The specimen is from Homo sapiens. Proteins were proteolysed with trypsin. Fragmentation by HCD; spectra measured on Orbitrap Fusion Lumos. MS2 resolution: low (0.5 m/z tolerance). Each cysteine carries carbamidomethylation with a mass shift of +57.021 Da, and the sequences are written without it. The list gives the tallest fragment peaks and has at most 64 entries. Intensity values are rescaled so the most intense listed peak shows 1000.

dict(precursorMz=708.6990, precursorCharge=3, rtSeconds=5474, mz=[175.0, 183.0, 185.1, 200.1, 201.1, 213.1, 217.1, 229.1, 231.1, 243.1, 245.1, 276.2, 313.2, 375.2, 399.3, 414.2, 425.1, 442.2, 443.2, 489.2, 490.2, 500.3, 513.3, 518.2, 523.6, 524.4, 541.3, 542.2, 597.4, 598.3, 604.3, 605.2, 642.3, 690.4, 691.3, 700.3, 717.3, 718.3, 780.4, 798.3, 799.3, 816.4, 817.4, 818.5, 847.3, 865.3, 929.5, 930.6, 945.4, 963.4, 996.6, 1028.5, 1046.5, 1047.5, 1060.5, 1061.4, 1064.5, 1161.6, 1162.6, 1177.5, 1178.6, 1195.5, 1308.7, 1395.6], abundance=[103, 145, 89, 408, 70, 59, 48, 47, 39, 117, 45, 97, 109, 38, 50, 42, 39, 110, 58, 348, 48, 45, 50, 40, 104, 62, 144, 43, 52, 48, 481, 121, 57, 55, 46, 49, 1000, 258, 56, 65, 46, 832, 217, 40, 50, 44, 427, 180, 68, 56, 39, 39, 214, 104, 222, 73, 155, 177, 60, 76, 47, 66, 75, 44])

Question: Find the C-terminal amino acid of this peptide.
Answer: R (arginine).

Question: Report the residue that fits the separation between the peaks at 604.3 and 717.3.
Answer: Between the peaks lies a gap of 113.0, matching leucine or isoleucine (L/I), for which the residue mass is 113.1.

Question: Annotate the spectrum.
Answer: y1 +R 175.0 | y2 +T 276.2 | y3 +V 375.2 | y4 +N 489.2 | y5 +D 604.3 | y6 +I 717.3 | y8 +LV 929.5 | y9 +M 1060.5 | y10 +T 1161.6 | y12 +SF 1395.6 | b2 +AQ 200.1 | b3 +I 313.2 | b4 +E 442.2 | b5 +V 541.3 | b6 +T 642.3 | b9 +SSF 963.4 | b10 +T 1064.5 | b11 +M 1195.5 | y6-NH3 700.3 | b2-NH3 183.0 | b4-NH3 425.1 | b10-H2O 1046.5 | b10-H2O^2 523.6 | b11-H2O 1177.5 | a4 414.2 | a5 513.3 | y7 or b8 816.4 | y4 isotope 490.2 | b5 isotope 542.2 | y5 isotope 605.2 | y6 isotope 718.3 | y8 isotope 930.6 | b10-H2O isotope 1047.5 | y9 isotope 1061.4 | y10 isotope 1162.6 | b11-H2O isotope 1178.6

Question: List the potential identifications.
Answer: AQIEVTSSFTMLVIDNVTR
Assignment confidence: 90%

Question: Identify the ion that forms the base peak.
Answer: m/z 717.3 is assigned as y6, that is, the last 6 residues (IDNVTR), charge 1+.

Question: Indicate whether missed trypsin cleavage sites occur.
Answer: No, none.

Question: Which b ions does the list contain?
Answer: b2, b3, b4, b5, b6, b9, b10 and b11.

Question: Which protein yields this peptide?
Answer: Titin (TTN, Q8WZ42), residues 26079 to 26097.